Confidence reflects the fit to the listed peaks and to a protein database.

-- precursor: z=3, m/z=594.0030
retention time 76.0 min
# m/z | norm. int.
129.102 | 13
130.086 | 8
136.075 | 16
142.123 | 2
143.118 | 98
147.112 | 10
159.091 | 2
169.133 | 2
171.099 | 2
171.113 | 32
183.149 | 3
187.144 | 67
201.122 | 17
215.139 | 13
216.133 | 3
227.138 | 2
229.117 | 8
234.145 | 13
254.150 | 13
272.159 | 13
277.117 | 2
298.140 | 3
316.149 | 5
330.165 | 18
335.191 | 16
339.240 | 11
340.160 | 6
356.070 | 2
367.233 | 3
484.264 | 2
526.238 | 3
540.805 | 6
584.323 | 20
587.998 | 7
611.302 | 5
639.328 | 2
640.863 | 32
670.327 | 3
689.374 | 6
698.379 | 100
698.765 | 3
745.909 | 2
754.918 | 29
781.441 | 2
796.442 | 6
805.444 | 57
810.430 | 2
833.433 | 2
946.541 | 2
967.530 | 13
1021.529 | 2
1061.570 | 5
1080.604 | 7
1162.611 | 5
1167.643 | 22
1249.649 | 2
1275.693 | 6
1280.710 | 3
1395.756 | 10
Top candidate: K[GG]RTHRSLSSLLDPR (0.80)
Measured neutral mass: 1778.987 Da
Ion assignments: {"540.805": "b8++", "584.323": "b9++", "587.998": "precursor-H2O+++", "640.863": "b10++", "745.909": "b12-H2O++", "754.918": "b12++", "1080.604": "b8+", "1167.643": "b9+", "1280.710": "b10+"}

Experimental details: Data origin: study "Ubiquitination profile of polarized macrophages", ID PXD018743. organism=Mus musculus. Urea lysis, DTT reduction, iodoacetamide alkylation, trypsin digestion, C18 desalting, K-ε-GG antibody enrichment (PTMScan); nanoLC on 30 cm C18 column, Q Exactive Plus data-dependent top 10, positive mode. Sample details: material: macrophages; treatment: vehicle (PBS); extract: K-ε-GG ubiquitin remnant peptide enrichment. Proteolysis: trypsin. Fragmented using HCD.